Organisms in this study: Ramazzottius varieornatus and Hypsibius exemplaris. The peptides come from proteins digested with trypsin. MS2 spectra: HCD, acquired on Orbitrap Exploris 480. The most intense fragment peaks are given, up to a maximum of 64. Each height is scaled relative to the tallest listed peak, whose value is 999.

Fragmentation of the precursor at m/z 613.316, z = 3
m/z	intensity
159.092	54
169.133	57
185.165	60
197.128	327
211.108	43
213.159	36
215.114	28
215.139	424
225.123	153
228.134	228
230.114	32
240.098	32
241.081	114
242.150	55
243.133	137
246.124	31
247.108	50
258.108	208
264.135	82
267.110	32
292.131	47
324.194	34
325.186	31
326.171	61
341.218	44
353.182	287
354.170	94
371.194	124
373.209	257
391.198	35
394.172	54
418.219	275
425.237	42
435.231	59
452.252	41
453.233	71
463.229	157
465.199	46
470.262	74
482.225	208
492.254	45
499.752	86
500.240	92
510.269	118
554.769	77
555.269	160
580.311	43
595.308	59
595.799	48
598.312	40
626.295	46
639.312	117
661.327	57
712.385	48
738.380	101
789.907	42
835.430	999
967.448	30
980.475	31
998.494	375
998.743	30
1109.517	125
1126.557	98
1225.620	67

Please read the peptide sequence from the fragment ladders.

Precursor m/z 613.316, charge 3+, neutral mass 1836.926 Da.

Here is the y series, read from the C-terminus and starting from water plus a proton (19.018):
y 373.209: +354.191 = a stretch of undetermined residues
y 510.269: +137.060 = H
y 639.312: +129.043 = E
y 738.380: +99.068 = V
y 835.430: +97.050 = P
y 998.494: +163.064 = Y
y 1126.557: +128.063 = Q
y 1225.620: +99.063 = V
Gap from the last y ion to MH+: 612.31 = a stretch of undetermined residues

The b series is read from the N-terminus and starts from a proton (1.007):
b2 243.133: +242.126 = a gap consistent with E + L/I, or K + N
b3 371.194: +128.061 = Q
b4 500.240: +129.046 = E
b6 712.385: +212.145 = a gap consistent with L/I + V

Joining the ladders at b 500.240 and y 1225.620: 113.08 = L/I

That gives <gap 242.126>QELVQYPVEH<gap 354.191>; these steps do not settle the rest. L is written for L/I.

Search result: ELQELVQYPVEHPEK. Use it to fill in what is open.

EL accounts for the 242.126 gap (calc. 242.127).
PEK accounts for the 354.191 gap (calc. 354.190).
Calculated mass 1836.926 Da; observed 1836.926 Da.

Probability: 99%
Peaks accounted for: 169.133 = int. PV-CO; 185.165 = int. LV-CO; 197.128 = int. PV; 213.159 = int. LV; 215.139 = a2+; 225.123 = b2-H2O+; 228.134 = int. VQ; 230.114 = int. QE-CO; 240.098 = int. QE-H2O; 242.150 = int. LQ; 243.133 = b2+; 258.108 = int. QE; 264.135 = int. QY-CO; 267.110 = int. EH; 292.131 = int. QY; 326.171 = int. PVE; 341.218 = int. LVQ; 353.182 = b3-H2O+; 354.170 = b3-NH3+; 371.194 = b3+; 373.209 = y3+; 391.198 = int. VQY; 418.219 = y7++; 463.229 = int. PVEH; 470.262 = int. QELV; 482.225 = b4-H2O+; 492.254 = y4-H2O+; 499.752 = y8++; 500.240 = b4+; 510.269 = y4+; 554.769 = y9-H2O++; 555.269 = y9-NH3++; 595.308 = b5-H2O+; 639.312 = y5+; 712.385 = b6+; 738.380 = y6+; 835.430 = y7+; 980.475 = y8-H2O+; 998.494 = y8+; 1109.517 = y9-NH3+; 1126.557 = y9+; 1225.620 = y10+